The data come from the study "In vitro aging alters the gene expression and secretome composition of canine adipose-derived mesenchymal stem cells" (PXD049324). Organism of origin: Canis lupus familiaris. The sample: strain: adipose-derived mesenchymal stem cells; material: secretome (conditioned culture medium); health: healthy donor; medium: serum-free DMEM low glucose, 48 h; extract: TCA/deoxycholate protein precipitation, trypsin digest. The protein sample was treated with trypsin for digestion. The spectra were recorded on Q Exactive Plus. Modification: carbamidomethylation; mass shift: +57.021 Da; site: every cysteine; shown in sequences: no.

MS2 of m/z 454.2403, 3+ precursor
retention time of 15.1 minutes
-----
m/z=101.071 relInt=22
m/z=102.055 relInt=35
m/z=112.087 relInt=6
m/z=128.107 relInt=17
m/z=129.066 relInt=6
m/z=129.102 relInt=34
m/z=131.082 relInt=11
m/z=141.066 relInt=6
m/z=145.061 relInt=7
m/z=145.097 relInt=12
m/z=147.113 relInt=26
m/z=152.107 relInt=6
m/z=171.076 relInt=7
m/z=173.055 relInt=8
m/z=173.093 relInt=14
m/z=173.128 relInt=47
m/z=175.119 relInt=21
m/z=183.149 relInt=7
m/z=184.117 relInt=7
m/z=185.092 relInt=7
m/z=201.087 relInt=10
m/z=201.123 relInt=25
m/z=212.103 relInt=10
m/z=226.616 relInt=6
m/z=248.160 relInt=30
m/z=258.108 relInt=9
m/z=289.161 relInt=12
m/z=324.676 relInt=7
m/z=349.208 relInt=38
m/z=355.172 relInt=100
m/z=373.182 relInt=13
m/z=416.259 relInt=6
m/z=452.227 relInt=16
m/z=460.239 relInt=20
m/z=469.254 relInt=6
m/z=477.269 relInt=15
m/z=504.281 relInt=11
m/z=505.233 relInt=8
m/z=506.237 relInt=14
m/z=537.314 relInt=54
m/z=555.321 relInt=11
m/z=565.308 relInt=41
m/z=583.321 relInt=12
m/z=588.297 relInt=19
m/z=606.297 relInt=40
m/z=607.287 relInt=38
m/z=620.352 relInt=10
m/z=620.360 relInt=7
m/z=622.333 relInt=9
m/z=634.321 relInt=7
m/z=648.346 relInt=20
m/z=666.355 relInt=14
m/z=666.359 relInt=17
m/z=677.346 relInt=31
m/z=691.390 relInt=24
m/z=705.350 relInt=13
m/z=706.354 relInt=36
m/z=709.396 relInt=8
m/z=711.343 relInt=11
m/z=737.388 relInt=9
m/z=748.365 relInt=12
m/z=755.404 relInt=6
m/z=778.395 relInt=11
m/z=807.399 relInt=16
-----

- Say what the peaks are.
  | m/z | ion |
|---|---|
| 147.113 | y1 +K |
| 248.160 | y2 +T |
| 349.208 | y3 +T |
| 477.269 | y4 +Q |
| 677.346 | y6 +AE |
| 778.395 | y7 +T |
| 373.182 | b3 +ESR |
| 583.321 | b5 +PL |
| 755.404 | b7 +TA |
| 129.102 | y1-H2O |
| 460.239 | y4-NH3 |
| 588.297 | y5-H2O |
| 355.172 | b3-H2O |
| 452.227 | b4-H2O |
| 226.616 | b4-H2O++ |
| 565.308 | b5-H2O |
| 666.355 | b6-H2O |
| 737.388 | b7-H2O |
| 102.055 | a1 |
| 555.321 | a5 |
| 101.071 | imm. Q |
| 112.087 | imm. R-NH3 |

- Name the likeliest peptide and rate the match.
  1. ESRPLTAEQTTK [99%]

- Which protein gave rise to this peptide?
  Fibronectin (FN1, Q28275), residues 949 to 960; it is shared, with other genes numbering 1.